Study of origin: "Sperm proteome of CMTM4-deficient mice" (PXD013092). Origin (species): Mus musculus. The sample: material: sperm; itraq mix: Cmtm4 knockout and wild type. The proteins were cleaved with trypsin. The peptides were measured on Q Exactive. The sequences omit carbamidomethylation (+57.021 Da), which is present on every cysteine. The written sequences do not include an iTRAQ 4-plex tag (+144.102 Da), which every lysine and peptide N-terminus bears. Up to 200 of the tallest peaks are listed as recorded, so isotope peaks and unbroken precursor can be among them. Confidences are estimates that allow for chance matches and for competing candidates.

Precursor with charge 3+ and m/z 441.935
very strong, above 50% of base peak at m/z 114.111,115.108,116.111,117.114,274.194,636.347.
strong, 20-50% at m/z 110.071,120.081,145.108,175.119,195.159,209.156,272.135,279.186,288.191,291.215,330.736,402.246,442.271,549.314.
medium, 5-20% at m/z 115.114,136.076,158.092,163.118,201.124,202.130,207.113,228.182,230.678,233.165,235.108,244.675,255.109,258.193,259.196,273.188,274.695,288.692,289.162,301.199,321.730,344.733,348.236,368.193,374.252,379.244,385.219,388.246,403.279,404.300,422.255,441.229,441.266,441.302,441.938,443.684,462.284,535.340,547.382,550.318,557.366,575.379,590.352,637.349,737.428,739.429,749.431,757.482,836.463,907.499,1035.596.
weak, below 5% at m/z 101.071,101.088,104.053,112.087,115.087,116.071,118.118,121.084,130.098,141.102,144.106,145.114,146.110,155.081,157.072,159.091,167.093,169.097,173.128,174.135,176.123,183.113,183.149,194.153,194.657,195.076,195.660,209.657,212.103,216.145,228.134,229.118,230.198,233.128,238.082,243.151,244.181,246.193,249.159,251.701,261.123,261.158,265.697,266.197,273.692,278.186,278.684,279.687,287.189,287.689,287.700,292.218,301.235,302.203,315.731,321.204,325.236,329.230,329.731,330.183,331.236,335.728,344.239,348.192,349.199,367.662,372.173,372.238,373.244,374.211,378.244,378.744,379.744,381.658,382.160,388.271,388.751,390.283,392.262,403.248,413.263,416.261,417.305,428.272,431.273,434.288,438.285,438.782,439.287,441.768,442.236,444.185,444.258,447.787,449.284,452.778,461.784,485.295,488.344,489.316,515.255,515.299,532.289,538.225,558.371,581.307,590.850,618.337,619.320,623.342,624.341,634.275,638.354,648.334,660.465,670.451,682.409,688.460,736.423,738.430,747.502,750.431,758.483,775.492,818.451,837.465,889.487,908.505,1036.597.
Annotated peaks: 175.119 [y1]; 289.162 [y2]; 402.246 [y3]; 549.314 [y4]; 636.347 [y5]; 749.431 [y6]; 836.463 [y7]; 907.499 [y8]; 417.305 [b1]; 209.156 [b1^2+]; 488.344 [b2]; 244.675 [b2^2+]; 575.379 [b3]; 288.191 [b3^2+]; 688.460 [b4]; 344.733 [b4^2+]; 775.492 [b5]; 388.246 [b5^2+]; 461.784 [b6^2+]; 158.092 [y1-17]; 272.135 [y2-17]; 385.219 [y3-17]; 532.289 [y4-17]; 618.337 [y5-18]; 619.320 [y5-17]; 818.451 [y7-18]; 889.487 [y8-18]; 557.366 [b3-18]; 279.186 [b3-18^2+]; 670.451 [b4-18]; 335.728 [b4-18^2+]; 757.482 [b5-18]; 379.244 [b5-18^2+]; 452.778 [b6-18^2+]; 547.382 [a3]; 660.465 [a4]; 747.502 [a5]; 441.938 [p^3+]; 173.128 [int. SL-28]; 183.113 [int. SL-18]; 201.124 [int. SL]; 207.113 [int. SF-28]; 228.134 [int. LN]; 233.165 [int. FL-28]; 235.108 [int. SF]; 261.158 [int. FL]; 330.183 [int. LSF-18]; 348.192 [int. LSF]; 112.087 [Imm-R-17]; 120.081 [Imm-F]; 145.108 [cleaved tag]; 114.111 [reporter]; 115.108 [reporter]; 115.114 [reporter]; 116.111 [reporter]; 117.114 [reporter]; 118.118 [reporter 13C]; 121.084 [Imm-F 13C]; 146.110 [cleaved tag 13C]; 176.123 [y1 13C]; 209.657 [b1^2+ 13C]; 279.687 [b3-18^2+ 13C]; 288.692 [b3^2+ 13C]; 379.744 [b5-18^2+ 13C]; 388.751 [b5^2+ 13C]; 403.248 [y3 13C]; 550.318 [y4 13C]; 558.371 [b3-18 13C]; 637.349 [y5 13C]; 638.354 [y5 13C2]; 750.431 [y6 13C]; 758.483 [b5-18 13C]; 837.465 [y7 13C]; 908.505 [y8 13C]
Assignment: KASLSFLNR (confidence 99%)
PTMs: only the fixed ones | Theoretical neutral mass: 1322.7914 Da | Explained intensity: 59% | Cleavages seen: 8 of 8 | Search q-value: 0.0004 | Species: Mus musculus | Observed mass: 1322.783 Da | Cleavage: one end was not made by the enzyme